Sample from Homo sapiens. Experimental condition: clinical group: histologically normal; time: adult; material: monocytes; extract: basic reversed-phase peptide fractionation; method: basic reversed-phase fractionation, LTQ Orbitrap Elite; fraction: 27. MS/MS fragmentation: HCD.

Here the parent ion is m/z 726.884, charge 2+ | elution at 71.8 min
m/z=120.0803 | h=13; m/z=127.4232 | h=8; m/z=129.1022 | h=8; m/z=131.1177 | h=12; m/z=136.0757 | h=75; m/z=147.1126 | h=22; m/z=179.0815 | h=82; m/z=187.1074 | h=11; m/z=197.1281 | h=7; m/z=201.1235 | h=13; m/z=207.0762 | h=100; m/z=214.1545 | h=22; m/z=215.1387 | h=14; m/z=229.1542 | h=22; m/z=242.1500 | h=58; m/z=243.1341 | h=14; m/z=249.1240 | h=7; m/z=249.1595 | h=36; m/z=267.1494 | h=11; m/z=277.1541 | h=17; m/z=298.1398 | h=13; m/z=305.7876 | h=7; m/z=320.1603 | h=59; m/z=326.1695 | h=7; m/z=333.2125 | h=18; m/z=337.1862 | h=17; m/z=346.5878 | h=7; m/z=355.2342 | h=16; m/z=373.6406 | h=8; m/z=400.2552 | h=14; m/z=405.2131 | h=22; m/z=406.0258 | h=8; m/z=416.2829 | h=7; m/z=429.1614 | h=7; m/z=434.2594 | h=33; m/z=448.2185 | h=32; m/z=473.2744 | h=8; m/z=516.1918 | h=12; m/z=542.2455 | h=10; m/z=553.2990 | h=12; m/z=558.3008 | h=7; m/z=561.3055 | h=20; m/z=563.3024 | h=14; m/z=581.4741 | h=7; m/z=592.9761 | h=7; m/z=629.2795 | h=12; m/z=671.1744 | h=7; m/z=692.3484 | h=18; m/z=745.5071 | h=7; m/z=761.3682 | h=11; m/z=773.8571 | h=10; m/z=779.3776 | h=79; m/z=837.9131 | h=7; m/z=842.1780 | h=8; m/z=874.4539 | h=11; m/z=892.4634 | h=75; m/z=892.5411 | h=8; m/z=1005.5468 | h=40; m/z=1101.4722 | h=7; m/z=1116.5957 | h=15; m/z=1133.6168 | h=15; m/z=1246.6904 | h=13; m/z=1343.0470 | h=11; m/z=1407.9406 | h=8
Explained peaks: 207.0762 (b1) | 179.0815 (a1) | 779.3776 (y7) | 136.0757 (imm. Y) | 892.4634 (y8) | 320.1603 (b2) | 242.1500 (int(LQ)) | 1005.5468 (y9) | 434.2594 (y4) | 448.2185 (b3) | 229.1542 (y2-NH3) | 147.1126 (y1) | 214.1545 (int(LQ-CO)) | 561.3055 (b4) | 333.2125 (y3) | 692.3484 (y6) | 355.2342 (int(LQI)) | 563.3024 (y5) | 201.1235 (int(LS)) | 1246.6904 (y11) | 874.4539 (y8-H2O) | 761.3682 (y7-H2O) | 187.1074 (int(SV)) | 129.1022 (y1-H2O) | 558.3008 (y10-H2O 2+)
Putative IDs:
1. (carb)-YLQILSEETSVK (almost certain, 99%)
Modifications: carbamylation on the N-terminus
Molecular formula: C64H105N15O23
Intensity explained: 67%
Cleavages seen: 10 of 11
Taxon: Homo sapiens
Order not shown by the fragments: S10-V11